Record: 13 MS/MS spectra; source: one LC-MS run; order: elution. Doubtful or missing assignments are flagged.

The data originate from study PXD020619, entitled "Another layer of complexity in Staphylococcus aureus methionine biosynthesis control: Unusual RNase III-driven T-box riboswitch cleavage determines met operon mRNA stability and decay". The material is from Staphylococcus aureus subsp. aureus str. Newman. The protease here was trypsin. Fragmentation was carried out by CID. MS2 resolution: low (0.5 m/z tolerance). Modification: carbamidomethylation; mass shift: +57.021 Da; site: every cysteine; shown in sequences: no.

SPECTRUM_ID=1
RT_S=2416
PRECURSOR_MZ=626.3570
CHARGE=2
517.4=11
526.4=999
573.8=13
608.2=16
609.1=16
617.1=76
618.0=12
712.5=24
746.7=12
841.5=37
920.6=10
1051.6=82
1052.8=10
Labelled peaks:
712.5  y6
841.5  y7
1051.6  y9
526.4  y9^2+
1052.8  y9 isotope
Shortlist:
  TVPIESHITVR | 0.90
PTMs: none; Calculated monoisotopic mass: 1250.6983 Da; Taxon: Staphylococcus aureus; Neutral mass: 1250.699 Da

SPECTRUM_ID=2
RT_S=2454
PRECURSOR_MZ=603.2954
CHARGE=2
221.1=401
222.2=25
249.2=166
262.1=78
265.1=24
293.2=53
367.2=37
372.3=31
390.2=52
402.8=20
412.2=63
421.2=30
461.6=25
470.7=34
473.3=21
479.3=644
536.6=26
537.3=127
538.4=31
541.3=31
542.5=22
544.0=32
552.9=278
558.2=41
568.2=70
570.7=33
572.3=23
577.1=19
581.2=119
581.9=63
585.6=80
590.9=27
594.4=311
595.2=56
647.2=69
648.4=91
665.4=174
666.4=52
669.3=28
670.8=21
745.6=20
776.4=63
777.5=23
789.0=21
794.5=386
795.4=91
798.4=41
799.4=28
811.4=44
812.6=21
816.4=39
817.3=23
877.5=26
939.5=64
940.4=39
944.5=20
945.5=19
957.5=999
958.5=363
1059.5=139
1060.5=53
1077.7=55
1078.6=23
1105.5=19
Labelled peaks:
262.1  y2
390.2  y3
537.3  y4
665.4  y5
794.5  y6
957.5  y7
479.3  y7^2+
552.9  y8^2+
249.2  b2
412.2  b3
541.3  b4
669.3  b5
816.4  b6
944.5  b7
1059.5  b8
372.3  y3-H2O
648.4  y5-NH3
776.4  y6-H2O
939.5  y7-H2O
798.4  b6-H2O
221.1  a2
594.4  parent-H2O^2+
538.4  y4 isotope
666.4  y5 isotope
777.5  y6-H2O isotope
795.4  y6 isotope
817.3  b6 isotope
958.5  y7 isotope
1060.5  b8 isotope
Shortlist:
  TFYEQFKDK | 0.99
PTMs: none; Calculated monoisotopic mass: 1204.5764 Da; Taxon: Staphylococcus aureus; Neutral mass: 1204.576 Da

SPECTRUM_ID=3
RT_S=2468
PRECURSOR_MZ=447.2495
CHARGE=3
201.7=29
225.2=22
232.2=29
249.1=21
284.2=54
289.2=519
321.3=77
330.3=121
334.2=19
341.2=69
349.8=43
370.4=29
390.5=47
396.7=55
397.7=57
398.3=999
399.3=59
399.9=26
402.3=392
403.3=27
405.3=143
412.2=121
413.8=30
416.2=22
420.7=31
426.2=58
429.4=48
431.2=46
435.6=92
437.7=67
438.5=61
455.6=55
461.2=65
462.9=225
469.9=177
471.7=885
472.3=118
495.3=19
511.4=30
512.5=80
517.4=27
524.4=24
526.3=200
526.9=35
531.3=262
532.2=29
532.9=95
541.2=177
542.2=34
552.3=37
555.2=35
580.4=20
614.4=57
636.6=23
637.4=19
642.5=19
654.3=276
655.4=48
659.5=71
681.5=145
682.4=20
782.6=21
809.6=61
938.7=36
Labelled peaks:
232.2  y2
289.2  y3
402.3  y4
201.7  y4^2+
531.3  y5
659.5  y6
330.3  y6^2+
471.7  y9^2+
398.3  b4
495.3  b5
552.3  b6
681.5  b7
809.6  b8
405.3  b8^2+
469.9  b9^2+
526.3  b10^2+
462.9  y9-H2O^2+
225.2  b2-NH3
399.3  b4 isotope
403.3  y4 isotope
532.2  y5 isotope
682.4  b7 isotope
Shortlist:
  KIGVPGEQELGGR | 0.50
  KLGVPGEQELGGR | 0.50
I/L variants: identical fragment masses.
Neutral mass: 1338.727 Da

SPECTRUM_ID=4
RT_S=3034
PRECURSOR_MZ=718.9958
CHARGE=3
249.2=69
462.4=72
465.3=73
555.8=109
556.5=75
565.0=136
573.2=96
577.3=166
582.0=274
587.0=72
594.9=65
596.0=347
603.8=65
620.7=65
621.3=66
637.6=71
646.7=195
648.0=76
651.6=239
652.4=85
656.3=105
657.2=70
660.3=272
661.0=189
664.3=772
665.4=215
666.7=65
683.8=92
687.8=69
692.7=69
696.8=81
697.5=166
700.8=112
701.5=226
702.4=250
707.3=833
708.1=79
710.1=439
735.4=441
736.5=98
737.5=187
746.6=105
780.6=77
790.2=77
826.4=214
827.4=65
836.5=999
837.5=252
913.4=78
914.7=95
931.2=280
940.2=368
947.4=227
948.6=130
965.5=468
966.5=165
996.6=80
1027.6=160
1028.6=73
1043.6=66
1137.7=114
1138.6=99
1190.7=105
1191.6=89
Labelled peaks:
462.4  y4
577.3  y5
664.3  y6
735.4  y7
836.5  y8
965.5  y9
565.0  y10^2+
940.2  y16^2+
697.5  b5
826.4  b6
913.4  b7
1027.6  b8
1190.7  b9
596.0  b9^2+
660.3  b10^2+
746.6  b12^2+
947.4  y9-H2O
555.8  y10-H2O^2+
656.3  y12-H2O^2+
931.2  y16-H2O^2+
737.5  b12-H2O^2+
249.2  a2
736.5  y7 isotope
827.4  b6 isotope
837.5  y8 isotope
966.5  y9 isotope
1028.6  b8 isotope
1191.6  b9 isotope
Shortlist:
  YIKEYESNYETASDDSLK | 0.99
PTMs: none; Calculated monoisotopic mass: 2153.9641 Da; Taxon: Staphylococcus aureus; Neutral mass: 2153.966 Da

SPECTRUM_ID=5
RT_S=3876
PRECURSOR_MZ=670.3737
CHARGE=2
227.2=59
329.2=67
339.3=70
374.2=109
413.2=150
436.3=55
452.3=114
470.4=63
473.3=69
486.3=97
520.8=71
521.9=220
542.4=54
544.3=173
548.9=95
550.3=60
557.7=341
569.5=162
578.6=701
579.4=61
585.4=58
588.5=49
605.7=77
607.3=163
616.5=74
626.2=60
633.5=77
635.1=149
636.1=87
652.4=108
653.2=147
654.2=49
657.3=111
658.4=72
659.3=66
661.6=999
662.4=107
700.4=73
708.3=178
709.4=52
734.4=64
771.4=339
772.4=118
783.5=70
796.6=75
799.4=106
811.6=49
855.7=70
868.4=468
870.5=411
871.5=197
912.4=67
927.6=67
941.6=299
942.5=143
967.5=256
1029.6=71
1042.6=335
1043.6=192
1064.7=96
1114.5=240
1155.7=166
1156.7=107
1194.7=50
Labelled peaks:
413.2  y3
544.3  y4
657.3  y5
771.4  y6
870.5  y7
941.6  y8
1042.6  y9
521.9  y9^2+
1155.7  y10
578.6  y10^2+
635.1  y11^2+
470.4  b5
569.5  b6
796.6  b8
927.6  b9
1064.7  b10
452.3  b5-H2O
661.6  parent-H2O^2+
772.4  y6 isotope
871.5  y7 isotope
942.5  y8 isotope
1043.6  y9 isotope
1156.7  y10 isotope
Shortlist:
  AILTAVNIMHEK | 0.99
PTMs: none; Calculated monoisotopic mass: 1338.7330 Da; Taxon: Staphylococcus aureus; Neutral mass: 1338.733 Da

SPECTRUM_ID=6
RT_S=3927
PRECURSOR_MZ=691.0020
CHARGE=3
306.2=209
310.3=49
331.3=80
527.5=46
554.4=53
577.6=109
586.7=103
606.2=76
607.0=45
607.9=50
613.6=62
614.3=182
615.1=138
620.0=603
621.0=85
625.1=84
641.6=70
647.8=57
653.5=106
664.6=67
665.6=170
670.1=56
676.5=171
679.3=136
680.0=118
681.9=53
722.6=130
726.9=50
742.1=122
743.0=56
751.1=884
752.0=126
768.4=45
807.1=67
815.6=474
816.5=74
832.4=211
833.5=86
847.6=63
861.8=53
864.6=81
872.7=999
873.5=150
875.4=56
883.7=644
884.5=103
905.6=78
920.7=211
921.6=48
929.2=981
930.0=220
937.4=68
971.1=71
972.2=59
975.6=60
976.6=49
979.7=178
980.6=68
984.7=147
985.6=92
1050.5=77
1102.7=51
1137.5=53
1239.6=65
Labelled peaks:
768.4  y6
665.6  y11^2+
722.6  y12^2+
751.1  y13^2+
815.6  y14^2+
872.7  y15^2+
929.2  y16^2+
620.0  y16^3+
979.7  y17^2+
653.5  y17^3+
527.5  b10^2+
Shortlist:
  LTLNEGNTPLIHCENMSK | 0.99
PTMs: only the fixed ones; Calculated monoisotopic mass: 2069.9874 Da; Taxon: Staphylococcus aureus; Neutral mass: 2069.984 Da

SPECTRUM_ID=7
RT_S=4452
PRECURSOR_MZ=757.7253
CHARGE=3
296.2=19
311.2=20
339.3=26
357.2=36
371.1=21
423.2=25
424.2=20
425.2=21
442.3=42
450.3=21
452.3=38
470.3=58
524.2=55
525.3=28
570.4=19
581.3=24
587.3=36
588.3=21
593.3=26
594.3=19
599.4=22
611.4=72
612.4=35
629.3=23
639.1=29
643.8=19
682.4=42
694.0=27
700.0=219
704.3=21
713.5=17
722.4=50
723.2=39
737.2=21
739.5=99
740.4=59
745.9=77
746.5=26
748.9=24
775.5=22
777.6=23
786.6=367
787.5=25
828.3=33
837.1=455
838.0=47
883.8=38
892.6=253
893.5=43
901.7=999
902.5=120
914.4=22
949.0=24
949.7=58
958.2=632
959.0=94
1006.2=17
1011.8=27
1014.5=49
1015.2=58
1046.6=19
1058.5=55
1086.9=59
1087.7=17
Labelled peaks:
775.5  y7
786.6  y14^2+
837.1  y15^2+
901.7  y16^2+
958.2  y17^2+
1014.5  y18^2+
470.3  b5
748.9  b14^2+
339.3  b4-H2O
452.3  b5-H2O
581.3  b6-H2O
682.4  b7-H2O
Shortlist:
  VGSLIETPATYNHLSAQDNLK | 0.99
PTMs: none; Calculated monoisotopic mass: 2270.1543 Da; Taxon: Staphylococcus aureus; Neutral mass: 2270.154 Da

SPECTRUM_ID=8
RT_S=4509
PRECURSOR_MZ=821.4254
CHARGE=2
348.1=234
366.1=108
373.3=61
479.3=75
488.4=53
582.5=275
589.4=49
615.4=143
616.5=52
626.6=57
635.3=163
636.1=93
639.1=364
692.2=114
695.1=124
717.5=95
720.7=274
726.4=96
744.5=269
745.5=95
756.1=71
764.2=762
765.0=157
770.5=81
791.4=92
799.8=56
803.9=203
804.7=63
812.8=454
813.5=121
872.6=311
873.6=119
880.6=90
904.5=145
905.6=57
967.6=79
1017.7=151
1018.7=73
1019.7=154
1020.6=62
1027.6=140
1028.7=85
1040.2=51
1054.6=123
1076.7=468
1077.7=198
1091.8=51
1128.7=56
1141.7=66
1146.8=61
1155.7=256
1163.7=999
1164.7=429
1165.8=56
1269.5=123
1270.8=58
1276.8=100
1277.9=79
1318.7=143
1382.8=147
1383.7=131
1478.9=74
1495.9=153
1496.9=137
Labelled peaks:
373.3  y3
615.4  y5
744.5  y6
872.6  y7
1019.7  y8
1076.7  y9
1163.7  y10
582.5  y10^2+
1276.8  y11
639.1  y11^2+
720.7  y12^2+
764.2  y13^2+
366.1  b3
479.3  b4
770.5  b7
1027.6  b9
1141.7  b10
1269.5  b11
1382.8  b12
692.2  b12^2+
1495.9  b13
1146.8  y10-NH3
348.1  b3-H2O
1478.9  b13-NH3
812.8  parent-H2O^2+
616.5  y5 isotope
745.5  y6 isotope
873.6  y7 isotope
1020.6  y8 isotope
1028.7  b9 isotope
1077.7  y9 isotope
1164.7  y10 isotope
1277.9  y11 isotope
1383.7  b12 isotope
1496.9  b13 isotope
Shortlist:
  DSYISGFKENQLIK | 0.99
PTMs: none; Calculated monoisotopic mass: 1640.8410 Da; Taxon: Staphylococcus aureus; Neutral mass: 1640.836 Da

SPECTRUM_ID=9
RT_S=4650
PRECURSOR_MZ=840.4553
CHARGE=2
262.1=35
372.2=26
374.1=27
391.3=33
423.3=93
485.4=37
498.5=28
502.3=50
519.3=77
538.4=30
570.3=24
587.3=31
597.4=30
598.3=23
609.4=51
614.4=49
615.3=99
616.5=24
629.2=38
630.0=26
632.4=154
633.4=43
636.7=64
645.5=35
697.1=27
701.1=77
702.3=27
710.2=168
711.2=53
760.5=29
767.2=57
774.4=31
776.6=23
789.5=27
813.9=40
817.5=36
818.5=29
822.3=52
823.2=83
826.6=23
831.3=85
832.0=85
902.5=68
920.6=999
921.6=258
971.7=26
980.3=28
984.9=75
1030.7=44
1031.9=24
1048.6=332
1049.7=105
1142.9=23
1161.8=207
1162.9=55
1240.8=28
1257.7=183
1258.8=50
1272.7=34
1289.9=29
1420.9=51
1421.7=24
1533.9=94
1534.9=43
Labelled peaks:
423.3  y3
538.4  y4
609.4  y5
920.6  y8
1048.6  y9
1161.8  y10
1289.9  y11
645.5  y11^2+
710.2  y12^2+
767.2  y13^2+
262.1  b2
391.3  b3
519.3  b4
632.4  b5
760.5  b6
1142.9  b10
1257.7  b11
1420.9  b12
1533.9  b13
902.5  y8-H2O
1030.7  y9-H2O
1272.7  y11-NH3
374.1  b3-NH3
502.3  b4-NH3
614.4  b5-H2O
615.3  b5-NH3
1240.8  b11-NH3
831.3  parent-H2O^2+
616.5  b5-NH3 isotope
633.4  b5 isotope
921.6  y8 isotope
1049.7  y9 isotope
1162.9  y10 isotope
1258.8  b11 isotope
1421.7  b12 isotope
1534.9  b13 isotope
Shortlist:
  FNEQLKPLTADYLK | 0.99
PTMs: none; Calculated monoisotopic mass: 1678.8930 Da; Taxon: Staphylococcus aureus; Neutral mass: 1678.896 Da

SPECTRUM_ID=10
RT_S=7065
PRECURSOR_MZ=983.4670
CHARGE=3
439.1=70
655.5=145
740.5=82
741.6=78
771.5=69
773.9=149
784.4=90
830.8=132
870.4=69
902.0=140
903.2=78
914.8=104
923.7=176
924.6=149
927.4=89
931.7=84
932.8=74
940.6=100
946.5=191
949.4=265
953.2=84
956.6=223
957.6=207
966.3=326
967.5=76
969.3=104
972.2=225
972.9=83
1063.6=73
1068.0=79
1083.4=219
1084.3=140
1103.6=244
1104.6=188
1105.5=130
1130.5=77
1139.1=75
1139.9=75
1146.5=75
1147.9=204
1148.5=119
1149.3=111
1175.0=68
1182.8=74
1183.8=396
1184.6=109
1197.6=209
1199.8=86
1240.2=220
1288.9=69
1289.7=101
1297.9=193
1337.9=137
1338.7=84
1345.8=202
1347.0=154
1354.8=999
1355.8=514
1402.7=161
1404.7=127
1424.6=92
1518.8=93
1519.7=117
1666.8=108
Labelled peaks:
439.1  y3
740.5  y6
956.6  y8
1103.6  y9
1289.7  y10
1518.8  y12
902.0  y14^2+
1083.4  y17^2+
1147.9  y18^2+
655.5  b6
784.4  b7
931.7  b8
773.9  b13^2+
830.8  b14^2+
923.7  b15^2+
1104.6  y9 isotope
Shortlist:
  LKNDLAEFNTHFDNWFSETSLYEK | 0.99
PTMs: none; Calculated monoisotopic mass: 2947.3665 Da; Taxon: Staphylococcus aureus; Neutral mass: 2947.379 Da

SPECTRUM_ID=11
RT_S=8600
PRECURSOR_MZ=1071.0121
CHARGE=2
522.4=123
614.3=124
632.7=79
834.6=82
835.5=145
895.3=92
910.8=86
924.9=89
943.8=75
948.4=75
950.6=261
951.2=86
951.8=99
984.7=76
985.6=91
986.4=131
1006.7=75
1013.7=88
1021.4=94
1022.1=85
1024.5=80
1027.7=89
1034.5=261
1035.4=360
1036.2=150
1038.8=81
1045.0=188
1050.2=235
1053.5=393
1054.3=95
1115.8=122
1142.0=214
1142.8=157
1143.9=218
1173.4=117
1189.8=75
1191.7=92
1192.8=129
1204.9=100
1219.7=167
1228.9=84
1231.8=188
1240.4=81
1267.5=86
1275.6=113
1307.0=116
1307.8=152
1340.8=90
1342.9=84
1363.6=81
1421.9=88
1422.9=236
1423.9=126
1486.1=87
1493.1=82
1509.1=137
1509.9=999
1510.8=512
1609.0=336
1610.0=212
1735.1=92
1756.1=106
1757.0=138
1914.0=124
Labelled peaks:
522.4  y4
835.5  y7
950.6  y8
1192.8  y10
1307.8  y11
1422.9  y12
1509.9  y13
1609.0  y14
1756.1  y15
1914.0  y17
632.7  b6
834.6  b8
1191.7  b11
1421.9  b13
1735.1  b16
614.3  b6-H2O
1423.9  y12 isotope
1510.8  y13 isotope
1610.0  y14 isotope
1757.0  y15 isotope
Shortlist:
  VQGTFVSDDEIDDVVDFIK | 0.90
PTMs: none; Calculated monoisotopic mass: 2140.0212 Da; Taxon: Staphylococcus aureus; Neutral mass: 2140.010 Da

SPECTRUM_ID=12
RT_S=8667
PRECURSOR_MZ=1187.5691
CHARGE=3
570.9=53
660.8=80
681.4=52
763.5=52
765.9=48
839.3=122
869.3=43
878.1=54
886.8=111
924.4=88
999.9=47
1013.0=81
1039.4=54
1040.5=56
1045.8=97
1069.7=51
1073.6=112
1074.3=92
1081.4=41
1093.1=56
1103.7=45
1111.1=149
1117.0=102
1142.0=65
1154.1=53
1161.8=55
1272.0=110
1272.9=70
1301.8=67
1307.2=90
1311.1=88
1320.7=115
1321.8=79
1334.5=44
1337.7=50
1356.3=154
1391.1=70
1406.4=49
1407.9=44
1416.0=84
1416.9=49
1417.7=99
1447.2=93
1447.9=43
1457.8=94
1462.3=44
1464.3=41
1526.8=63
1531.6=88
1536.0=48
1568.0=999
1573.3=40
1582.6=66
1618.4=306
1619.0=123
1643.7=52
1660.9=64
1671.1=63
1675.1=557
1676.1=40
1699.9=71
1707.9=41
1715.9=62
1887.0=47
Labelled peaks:
1320.7  y11
660.8  y11^2+
839.3  y15^2+
924.4  y17^2+
1073.6  y20^2+
1675.1  y31^2+
1117.0  y31^3+
1643.7  b15
1707.9  b32^2+
1111.1  y31-H2O^3+
886.8  b17^2+ or y16-H2O^2+
1321.8  y11 isotope
Shortlist:
  (pyro)-QTAAQFGDFHVMVNNAGLGPTTPIDTITEEQFK | 0.90
PTMs: cyclisation to pyroglutamate on the N-terminus; Calculated monoisotopic mass: 3559.6929 Da; Taxon: Staphylococcus aureus; Neutral mass: 3559.685 Da

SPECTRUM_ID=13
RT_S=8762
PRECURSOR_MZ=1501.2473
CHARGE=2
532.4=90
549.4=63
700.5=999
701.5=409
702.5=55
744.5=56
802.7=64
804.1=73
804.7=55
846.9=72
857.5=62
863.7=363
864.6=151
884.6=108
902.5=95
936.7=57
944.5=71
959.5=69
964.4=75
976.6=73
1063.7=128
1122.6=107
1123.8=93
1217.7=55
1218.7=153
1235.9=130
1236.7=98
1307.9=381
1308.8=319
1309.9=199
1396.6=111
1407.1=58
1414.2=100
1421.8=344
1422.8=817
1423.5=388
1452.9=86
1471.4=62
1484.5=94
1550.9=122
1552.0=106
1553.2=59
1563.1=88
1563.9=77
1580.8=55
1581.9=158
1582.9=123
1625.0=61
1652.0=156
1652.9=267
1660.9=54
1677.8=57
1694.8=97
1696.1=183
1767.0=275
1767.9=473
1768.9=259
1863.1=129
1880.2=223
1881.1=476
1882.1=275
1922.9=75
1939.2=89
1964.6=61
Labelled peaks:
700.5  y6
863.7  y7
976.6  y8
1063.7  y9
1307.9  y11
1421.8  y12
1550.9  y13
1652.0  y14
1767.0  y15
1880.2  y16
902.5  b9
1122.6  b11
1235.9  b12
1939.2  b18
1863.1  y16-NH3
1217.7  b12-H2O
1677.8  b16-NH3
701.5  y6 isotope
864.6  y7 isotope
1123.8  b11 isotope
1308.8  y11 isotope
1552.0  y13 isotope
Shortlist:
  ASPFTGEIVGYLDTENPFSLYPQTINK | 0.90
PTMs: none; Calculated monoisotopic mass: 3000.4757 Da; Taxon: Staphylococcus aureus; Neutral mass: 3000.480 Da